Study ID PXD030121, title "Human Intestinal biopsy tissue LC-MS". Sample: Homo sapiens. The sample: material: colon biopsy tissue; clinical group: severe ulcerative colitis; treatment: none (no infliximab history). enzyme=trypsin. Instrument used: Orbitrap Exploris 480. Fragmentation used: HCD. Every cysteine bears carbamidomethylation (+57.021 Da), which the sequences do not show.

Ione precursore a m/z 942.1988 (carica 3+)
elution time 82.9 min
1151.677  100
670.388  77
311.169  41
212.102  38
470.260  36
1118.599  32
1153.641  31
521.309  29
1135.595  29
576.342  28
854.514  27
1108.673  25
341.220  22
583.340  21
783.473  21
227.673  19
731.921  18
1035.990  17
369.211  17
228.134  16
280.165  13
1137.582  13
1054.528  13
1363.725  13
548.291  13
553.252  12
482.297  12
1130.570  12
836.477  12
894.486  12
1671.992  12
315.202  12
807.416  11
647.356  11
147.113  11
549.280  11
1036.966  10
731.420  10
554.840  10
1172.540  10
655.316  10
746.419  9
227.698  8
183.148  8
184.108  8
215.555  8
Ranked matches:
1. NLLEISGPETVPLPNVPSIALPSK(carb)PAK (0.90)
Modifications: carbamylation on K24; Chemical formula: C128H214N32O39; Calculated monoisotopic mass: 2823.5746 Da; Bonds covered: 13 of 26; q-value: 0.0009; Taxon: Homo sapiens; Neutral mass: 2823.575 Da; Order taken from the database: N1-L2, G7-T10, P12-L13, P14-V16, P17-I19, L21-K24, P25-A26
Assignments:
147.113 y1
315.202 y3
783.473 y7
854.514 y8
1151.677 y11
576.342 y11++
731.420 y14++
1671.992 y16
836.477 y16++
228.134 b2
341.220 b3
470.260 b4
583.340 b5
670.388 b6
1054.528 b10
1363.725 b13
807.416 b8-NH3
1135.595 b11-H2O
184.108 internal PN-CO
212.102 internal PN
311.169 internal PNV
369.211 internal PSIA
482.297 internal PSIAL
521.309 internal PLPNV
731.921 y14++ 13C